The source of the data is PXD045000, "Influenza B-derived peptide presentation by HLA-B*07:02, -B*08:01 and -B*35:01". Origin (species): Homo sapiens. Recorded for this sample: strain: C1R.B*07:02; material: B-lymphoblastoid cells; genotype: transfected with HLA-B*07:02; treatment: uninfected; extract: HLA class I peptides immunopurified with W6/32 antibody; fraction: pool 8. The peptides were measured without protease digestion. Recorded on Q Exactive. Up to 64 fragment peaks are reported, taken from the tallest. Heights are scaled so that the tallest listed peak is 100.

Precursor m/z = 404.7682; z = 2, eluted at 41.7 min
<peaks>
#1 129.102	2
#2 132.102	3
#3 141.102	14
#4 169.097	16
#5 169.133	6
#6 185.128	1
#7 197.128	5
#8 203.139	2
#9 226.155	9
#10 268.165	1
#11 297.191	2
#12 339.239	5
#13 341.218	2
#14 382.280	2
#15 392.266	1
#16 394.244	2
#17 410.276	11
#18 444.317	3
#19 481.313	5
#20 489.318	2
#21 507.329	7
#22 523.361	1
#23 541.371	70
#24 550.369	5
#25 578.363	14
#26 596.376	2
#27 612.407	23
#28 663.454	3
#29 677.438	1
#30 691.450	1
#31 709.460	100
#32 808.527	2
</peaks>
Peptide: VPAPKLAL, probability 0.99
PTMs: none
Elemental formula: C39H69N9O9
Calculated mass: 807.5218 Da
Cleavages seen: 6 of 7
Protein match: Ribosome biogenesis protein BOP1 (BOP1, Q14137)
Taxon: Homo sapiens
Observed mass: 807.522 Da
Residues the ladder does not order: K5-L6
Peak labels: 132.102 is y1, 141.102 is PA-CO internal, 169.097 is PA internal, 169.133 is a2, 185.128 is y2-H2O, 197.128 is b2, 203.139 is y2, 226.155 is PK internal, 268.165 is b3, 297.191 is APK internal, 339.239 is PKL internal, 394.244 is PAPK internal, 410.276 is APKL internal, 444.317 is y4, 507.329 is PAPKL internal, 541.371 is y5, 578.363 is PAPKLA internal, 612.407 is y6, 677.438 is b7, 709.460 is y7, 808.527 is prec